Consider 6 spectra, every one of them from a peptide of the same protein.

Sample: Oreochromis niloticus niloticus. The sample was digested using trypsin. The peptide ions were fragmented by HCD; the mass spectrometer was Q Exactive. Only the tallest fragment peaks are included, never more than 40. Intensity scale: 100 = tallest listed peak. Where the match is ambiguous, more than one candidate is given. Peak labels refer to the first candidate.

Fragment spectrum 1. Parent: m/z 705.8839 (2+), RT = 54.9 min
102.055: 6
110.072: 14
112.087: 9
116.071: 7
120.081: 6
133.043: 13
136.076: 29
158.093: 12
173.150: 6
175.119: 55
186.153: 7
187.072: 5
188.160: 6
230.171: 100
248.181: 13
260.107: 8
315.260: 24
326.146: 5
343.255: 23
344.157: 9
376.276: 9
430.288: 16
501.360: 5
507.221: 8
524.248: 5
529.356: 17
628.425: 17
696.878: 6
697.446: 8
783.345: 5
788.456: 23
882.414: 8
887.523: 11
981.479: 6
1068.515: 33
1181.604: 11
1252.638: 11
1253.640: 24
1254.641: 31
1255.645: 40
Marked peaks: {"y1+": 175.119, "y4+": 524.248, "y6+": 783.345, "y7+": 882.414, "y8+": 981.479, "y9+": 1068.515, "b1+": 343.255, "b2+": 430.288, "b3+": 529.356, "b4+": 628.425, "b5+": 788.456, "b6+": 887.523, "y1-NH3+": 158.093, "y3-NH3+": 344.157, "y4-NH3+": 507.221, "a1+": 315.260, "a3+": 501.360, "parent-H2O++": 696.878, "internal GE": 187.072, "internal VC(cam)": 260.107, "imm E": 102.055, "imm R-NH3": 112.087, "imm C(cam)": 133.043, "imm Y": 136.076, "whole tag": 230.171}
Leading candidate: (tmt)-ISVVC(cam)VYGER [secure, 99%]

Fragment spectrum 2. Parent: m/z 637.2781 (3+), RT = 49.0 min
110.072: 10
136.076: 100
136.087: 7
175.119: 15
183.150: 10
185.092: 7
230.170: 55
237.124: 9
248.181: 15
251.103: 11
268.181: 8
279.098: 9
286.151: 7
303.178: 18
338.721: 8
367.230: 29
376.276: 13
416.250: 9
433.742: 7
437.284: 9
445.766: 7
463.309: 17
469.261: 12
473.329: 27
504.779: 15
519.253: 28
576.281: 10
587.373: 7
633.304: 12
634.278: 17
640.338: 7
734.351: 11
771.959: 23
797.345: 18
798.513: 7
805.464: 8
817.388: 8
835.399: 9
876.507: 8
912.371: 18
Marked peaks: {"y1+": 175.119, "y2+": 303.178, "y4+": 519.253, "y5+": 634.278, "y6+": 797.345, "y7+": 912.371, "b1+": 416.250, "b2+": 576.281, "b3+": 633.304, "b4+": 734.351, "b5+": 835.399, "y2-NH3+": 286.151, "b5-H2O+": 817.388, "internal YD-CO": 251.103, "internal YD": 279.098, "imm Y": 136.076, "whole tag": 230.170}
Leading candidate: (tmt)-WC(cam)GTTYDYDSEQR [secure, 99%]

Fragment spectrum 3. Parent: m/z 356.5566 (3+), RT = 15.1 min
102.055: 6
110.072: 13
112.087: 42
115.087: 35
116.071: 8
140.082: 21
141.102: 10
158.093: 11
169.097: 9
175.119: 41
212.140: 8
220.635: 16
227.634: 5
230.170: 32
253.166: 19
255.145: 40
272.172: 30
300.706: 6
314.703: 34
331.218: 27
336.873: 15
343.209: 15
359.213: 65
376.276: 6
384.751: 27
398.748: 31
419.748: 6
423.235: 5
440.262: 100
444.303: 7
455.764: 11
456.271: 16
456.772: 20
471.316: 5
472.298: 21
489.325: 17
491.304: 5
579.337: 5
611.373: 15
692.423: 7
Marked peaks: {"y1+": 175.119, "y2+": 272.172, "y3+": 343.209, "y4+": 440.262, "y4++": 220.635, "b1+": 359.213, "b2+": 472.298, "b3++": 314.703, "b5++": 398.748, "y1-NH3+": 158.093, "y2-NH3+": 255.145, "y4-NH3+": 423.235, "y5-NH3+": 579.337, "y6-NH3+": 692.423, "b3-NH3+": 611.373, "a1+": 331.218, "a2+": 444.303, "internal PA-CO": 141.102, "internal PA": 169.097, "imm E": 102.055, "imm R-NH3": 112.087, "whole tag": 230.170}
Leading candidate: (tmt)-ELRPAPR [secure, 99%]

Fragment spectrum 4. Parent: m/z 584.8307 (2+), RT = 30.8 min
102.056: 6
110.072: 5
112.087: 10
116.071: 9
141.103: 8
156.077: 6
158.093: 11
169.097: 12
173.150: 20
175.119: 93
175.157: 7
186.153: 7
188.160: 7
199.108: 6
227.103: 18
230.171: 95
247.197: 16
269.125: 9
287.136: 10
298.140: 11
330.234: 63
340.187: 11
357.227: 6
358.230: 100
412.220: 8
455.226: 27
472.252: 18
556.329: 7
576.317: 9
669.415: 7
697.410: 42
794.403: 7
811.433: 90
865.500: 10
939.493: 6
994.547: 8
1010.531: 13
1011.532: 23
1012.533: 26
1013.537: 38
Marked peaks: {"y1+": 175.119, "y4+": 472.252, "y7+": 811.433, "b1+": 358.230, "b4+": 697.410, "b6+": 865.500, "b7+": 994.547, "y1-NH3+": 158.093, "y2-NH3+": 287.136, "y4-NH3+": 455.226, "y7-NH3+": 794.403, "a1+": 330.234, "a3+": 556.329, "a4+": 669.415, "parent-NH3++": 576.317, "internal PA-CO": 141.103, "internal PA": 169.097, "internal PE-CO": 199.108, "internal PE": 227.103, "internal PAE": 298.140, "internal PEL": 340.187, "imm E": 102.056, "imm R-NH3": 112.087, "whole tag": 230.171}
Leading candidate: (tmt)-QPELPAER [probable, 95%]

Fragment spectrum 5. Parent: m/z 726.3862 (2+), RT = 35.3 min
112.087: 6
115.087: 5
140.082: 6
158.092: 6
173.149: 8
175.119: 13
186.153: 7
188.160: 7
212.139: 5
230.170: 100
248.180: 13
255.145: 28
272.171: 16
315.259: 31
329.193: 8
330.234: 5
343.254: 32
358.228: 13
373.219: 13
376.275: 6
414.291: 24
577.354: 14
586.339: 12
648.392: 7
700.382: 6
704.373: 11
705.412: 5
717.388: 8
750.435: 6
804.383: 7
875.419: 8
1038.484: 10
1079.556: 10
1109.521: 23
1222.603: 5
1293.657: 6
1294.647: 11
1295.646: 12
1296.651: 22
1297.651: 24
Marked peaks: {"y1+": 175.119, "y2+": 272.171, "y3+": 373.219, "y8+": 804.383, "y9+": 875.419, "y10+": 1038.484, "y11+": 1109.521, "b1+": 343.254, "b2+": 414.291, "b3+": 577.354, "b4+": 648.392, "b5+": 705.412, "b9+": 1079.556, "y1-NH3+": 158.092, "y2-NH3+": 255.145, "a1+": 315.259, "parent-H2O++": 717.388, "imm R-NH3": 112.087, "whole tag": 230.170}
Leading candidate: (tmt)-IAYAGTSGETPR [secure, 99%]

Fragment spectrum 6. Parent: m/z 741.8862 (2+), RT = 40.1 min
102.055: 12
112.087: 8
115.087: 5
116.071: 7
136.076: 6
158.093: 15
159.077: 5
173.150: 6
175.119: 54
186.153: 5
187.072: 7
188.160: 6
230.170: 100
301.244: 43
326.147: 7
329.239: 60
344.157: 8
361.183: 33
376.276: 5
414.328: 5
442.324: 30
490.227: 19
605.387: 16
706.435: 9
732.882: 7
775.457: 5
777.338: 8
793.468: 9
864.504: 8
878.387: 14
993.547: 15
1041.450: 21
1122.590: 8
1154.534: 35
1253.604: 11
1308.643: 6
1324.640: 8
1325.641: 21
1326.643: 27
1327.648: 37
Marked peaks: {"y1+": 175.119, "y3+": 361.183, "y4+": 490.227, "y7+": 777.338, "y8+": 878.387, "y9+": 1041.450, "y10+": 1154.534, "b1+": 329.239, "b2+": 442.324, "b3+": 605.387, "b4+": 706.435, "b5+": 793.468, "b6+": 864.504, "b7+": 993.547, "b8+": 1122.590, "b10+": 1308.643, "y1-NH3+": 158.093, "y3-NH3+": 344.157, "b5-H2O+": 775.457, "a1+": 301.244, "a2+": 414.328, "parent-H2O++": 732.882, "internal SA": 159.077, "internal EG": 187.072, "imm E": 102.055, "imm R-NH3": 112.087, "imm Y": 136.076, "whole tag": 230.170}
Leading candidate: (tmt)-VLYTSAEEGER [secure, 99%]

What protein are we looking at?
Fibronectin (FN1, I3J5Q9).